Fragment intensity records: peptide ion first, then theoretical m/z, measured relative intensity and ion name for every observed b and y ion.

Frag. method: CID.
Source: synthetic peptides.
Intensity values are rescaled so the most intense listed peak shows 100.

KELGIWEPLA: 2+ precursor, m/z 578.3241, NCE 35
	203.139=8 (y2)
	258.145=2 (b2)
	300.192=78 (y3)
	371.229=8 (b3)
	428.250=6 (b4)
	429.234=30 (y4)
	477.258=27 (b8(2+))
	533.800=77 (b9(2+))
	541.334=100 (b5)
	615.314=59 (y5)
	727.414=45 (b6)
	728.398=26 (y6)
	785.419=6 (y7)
	856.456=82 (b7)
	898.503=6 (y8)
	953.509=5 (b8)
	1066.593=4 (b9)

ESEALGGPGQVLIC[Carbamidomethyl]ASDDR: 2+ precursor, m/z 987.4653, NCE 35
	290.146=4 (y2)
	405.173=4 (y3)
	417.162=3 (b4)
	492.205=11 (y4)
	530.246=6 (b5)
	563.242=16 (y5)
	587.267=6 (b6)
	644.289=6 (b7)
	665.825=5 (y12(2+))
	694.335=5 (y13(2+))
	723.273=100 (y6)
	779.388=16 (y15(2+))
	798.363=2 (b9)
	814.907=11 (y16(2+))
	836.357=35 (y7)
	879.428=6 (y17(2+))
	922.944=1 (y18(2+))
	926.421=8 (b10)
	949.441=40 (y8)
	1025.490=12 (b11)
	1048.509=21 (y9)
	1138.574=13 (b12)
	1176.568=4 (y10)
	1233.589=15 (y11)
	1251.658=28 (b13)
	1330.642=33 (y12)
	1387.663=24 (y13)
	1411.689=4 (b14)
	1444.685=47 (y14)
	1482.726=5 (b15)
	1557.769=4 (y15)
	1569.758=2 (b16)
	1684.785=2 (b17)

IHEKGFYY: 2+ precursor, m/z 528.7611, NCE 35
	182.081=8 (y1)
	251.150=29 (b2)
	283.158=2 (b5(2+))
	345.145=10 (y2)
	380.193=7 (b3)
	438.224=39 (b7(2+))
	472.219=100 (y7(2+))
	508.288=2 (b4)
	565.309=2 (b5)
	677.329=6 (y5)
	712.378=13 (b6)
	806.372=47 (y6)
	875.441=19 (b7)
	943.431=3 (y7)

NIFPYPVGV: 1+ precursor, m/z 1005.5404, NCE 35
	371.229=25 (y4)
	375.203=9 (b3)
	472.255=2 (b4)
	534.292=2 (y5)
	631.345=100 (y6)
	635.319=14 (b5)
	732.372=2 (b6)
	778.413=47 (y7)
	831.440=44 (b7)
	888.461=10 (b8)
	891.497=3 (y8)